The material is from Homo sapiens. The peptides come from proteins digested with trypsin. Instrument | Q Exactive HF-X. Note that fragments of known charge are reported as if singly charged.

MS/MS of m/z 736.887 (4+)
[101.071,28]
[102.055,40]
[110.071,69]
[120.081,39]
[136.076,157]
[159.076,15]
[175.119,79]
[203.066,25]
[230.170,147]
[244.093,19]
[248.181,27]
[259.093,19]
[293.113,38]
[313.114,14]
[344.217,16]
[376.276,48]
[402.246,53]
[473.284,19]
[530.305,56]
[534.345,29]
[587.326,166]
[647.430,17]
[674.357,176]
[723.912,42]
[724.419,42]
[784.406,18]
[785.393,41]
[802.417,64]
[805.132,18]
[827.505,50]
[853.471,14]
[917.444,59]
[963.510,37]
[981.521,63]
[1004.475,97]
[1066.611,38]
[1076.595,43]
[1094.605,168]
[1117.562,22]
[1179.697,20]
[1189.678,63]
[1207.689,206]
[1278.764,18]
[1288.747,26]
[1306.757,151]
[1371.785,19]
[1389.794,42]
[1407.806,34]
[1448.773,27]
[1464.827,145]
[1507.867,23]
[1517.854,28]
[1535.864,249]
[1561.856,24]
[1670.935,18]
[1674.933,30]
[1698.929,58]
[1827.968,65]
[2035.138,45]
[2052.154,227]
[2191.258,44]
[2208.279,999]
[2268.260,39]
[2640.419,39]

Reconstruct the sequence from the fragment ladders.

The precursor ion at m/z 736.887 carries charge 4+, so its neutral mass is 2943.519 Da.

The y-ion series, read from the C-terminus, with a start of 19.018 (water plus a proton):
y1 175.119: +156.101 = R
y? 402.246: +227.127 = a gap (could be A + R, or L/I + N, or Q + V, in either order)
y? 473.284: +71.038 = A
y? 530.305: +57.021 = G
y? 587.326: +57.021 = G
y? 674.357: +87.031 = S
y? 802.417: +128.060 = Q
y? 917.444: +115.027 = D
y? 1004.475: +87.031 = S
y? 1117.562: +113.087 = L/I
What is left from the last y ion to MH+: 1826.96 = a gap, left open

b ladder from the N-terminus, baseline proton = 1.007:
b2 259.093: +258.086 = tentatively E + E
b? 981.521: +722.428 = a gap, left open
b? 1094.605: +113.084 = L/I
b? 1207.689: +113.084 = L/I
b? 1306.757: +99.068 = V
b? 1407.806: +101.049 = T
b? 1464.827: +57.021 = G
b? 1535.864: +71.037 = A
b? 1698.929: +163.065 = Y
b? 1827.968: +129.039 = E

These steps get as far as <gap 258.086><gap 722.428>LLVTGAYELSDQSGGA<gap 227.127>R, leaving the gaps open. Mass does not tell L from I, so L stands for either.

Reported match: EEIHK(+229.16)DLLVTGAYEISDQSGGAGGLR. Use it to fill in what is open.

EE weighs 258.085, for the gap of 258.086.
IHK(+229.16)D weighs 722.428, for the gap of 722.428.
GGL weighs 227.127, for the gap of 227.127.
The peptide's calculated mass is 2943.514 Da.

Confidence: 0.99
What each peak is: immonium Q = 101.071, a1 = 102.055, immonium H = 110.071, immonium Y = 136.076, int TG = 159.076, y1 = 175.119, int SD = 203.066, tag ion = 230.170, int DQ = 244.093, b2 = 259.093, int YE = 293.113, y4 = 402.246, y5 = 473.284, y6 = 530.305, y7 = 587.326, y8 = 674.357, b11-H2O 2+ = 723.912, b11-H2O 2+ iso1 = 724.419, y9-H2O = 784.406, y9-NH3 = 785.393, y9 = 802.417, y10 = 917.444, b6-H2O = 963.510, b6 = 981.521, y11 = 1004.475, a7 = 1066.611, b7-H2O = 1076.595, b7 = 1094.605, y12 = 1117.562, a8 = 1179.697, b8-H2O = 1189.678, b8 = 1207.689, a9 = 1278.764, b9-H2O = 1288.747, b9 = 1306.757, b10-H2O = 1389.794, b10 = 1407.806, b11 = 1464.827, a12 = 1507.867, b12-H2O = 1517.854, b12 = 1535.864, a13 = 1670.935, b13 = 1698.929, b14 = 1827.968